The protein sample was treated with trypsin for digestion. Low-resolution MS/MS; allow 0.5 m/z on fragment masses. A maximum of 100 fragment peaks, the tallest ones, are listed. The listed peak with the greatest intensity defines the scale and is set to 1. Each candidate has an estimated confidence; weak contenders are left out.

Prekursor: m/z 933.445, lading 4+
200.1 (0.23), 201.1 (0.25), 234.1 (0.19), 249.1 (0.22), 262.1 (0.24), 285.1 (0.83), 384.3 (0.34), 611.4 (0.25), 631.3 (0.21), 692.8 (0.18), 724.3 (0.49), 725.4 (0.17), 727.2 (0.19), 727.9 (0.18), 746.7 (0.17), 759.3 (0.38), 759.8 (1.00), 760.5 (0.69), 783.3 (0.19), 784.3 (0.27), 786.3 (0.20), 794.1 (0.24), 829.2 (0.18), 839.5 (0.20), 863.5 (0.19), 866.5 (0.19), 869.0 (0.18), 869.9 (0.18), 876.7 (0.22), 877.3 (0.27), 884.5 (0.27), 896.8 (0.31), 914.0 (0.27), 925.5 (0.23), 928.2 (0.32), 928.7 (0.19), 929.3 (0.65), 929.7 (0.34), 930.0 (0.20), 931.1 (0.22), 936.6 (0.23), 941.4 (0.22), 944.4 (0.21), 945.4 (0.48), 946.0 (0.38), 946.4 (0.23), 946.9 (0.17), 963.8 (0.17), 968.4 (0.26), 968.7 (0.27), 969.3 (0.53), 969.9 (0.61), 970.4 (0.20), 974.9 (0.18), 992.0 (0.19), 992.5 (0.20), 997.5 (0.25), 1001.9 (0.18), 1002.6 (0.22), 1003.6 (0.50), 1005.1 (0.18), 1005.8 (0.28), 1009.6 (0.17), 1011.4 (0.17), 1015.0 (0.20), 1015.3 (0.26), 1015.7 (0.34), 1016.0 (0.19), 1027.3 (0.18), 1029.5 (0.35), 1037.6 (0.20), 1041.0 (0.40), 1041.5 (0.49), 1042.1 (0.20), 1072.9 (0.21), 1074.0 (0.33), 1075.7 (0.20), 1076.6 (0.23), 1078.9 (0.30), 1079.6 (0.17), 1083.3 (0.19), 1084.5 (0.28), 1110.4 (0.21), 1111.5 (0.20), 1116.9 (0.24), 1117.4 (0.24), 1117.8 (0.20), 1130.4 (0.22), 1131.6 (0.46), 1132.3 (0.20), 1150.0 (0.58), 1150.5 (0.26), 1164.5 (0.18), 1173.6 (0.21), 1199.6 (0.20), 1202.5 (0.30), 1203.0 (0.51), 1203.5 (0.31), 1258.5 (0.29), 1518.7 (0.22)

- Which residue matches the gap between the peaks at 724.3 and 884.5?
  The observed gap, 160.2, agrees with the residue mass of cysteine (C) with carbamidomethylation, 160.0.

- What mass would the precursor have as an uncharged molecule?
  Applying (m/z − 1.00728) × 4 yields 3729.751 Da.

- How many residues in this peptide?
  The peptide is 33 residues long.

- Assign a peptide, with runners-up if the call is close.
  {"FHVNLLC(+57.02)GEEQGSDAALHFNPRLDTSEVVFNSK": "90%"}

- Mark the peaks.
  234.1 → y2 +SK
945.4 → y16(2+)
1001.9 → y17(2+) +L
1037.6 → y18(2+) +A
1130.4 → y20(2+) +DA
783.3 → y21(3+) +S
1203.0 → y22(2+) +G
931.1 → y25(3+) +EEQ
1003.6 → y27(3+) +C(+57.02)G
1041.0 → y28(3+) +L
1078.9 → y29(3+) +L
1150.0 → y31(3+) +VN
285.1 → b2 +FH
384.3 → b3 +V
611.4 → b5 +NL
724.3 → b6 +L
884.5 → b7 +C(+57.02)
941.4 → b8 +G
1199.6 → b10 +EE
692.8 → b12(2+) +QG
794.1 → b14(2+) +SD
992.5 → y9-18
866.5 → b7-18
929.3 → prec-18(4+)
725.4 → b6+i

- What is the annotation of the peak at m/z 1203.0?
  The peak at m/z 1203.0 is assigned to y22(2+), which represents the last 22 residues (GSDAALHFNPRLDTSEVVFNSK), charge 2+.

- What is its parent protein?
  Galectin-7 (LGALS7, P47929), residues 33 to 65.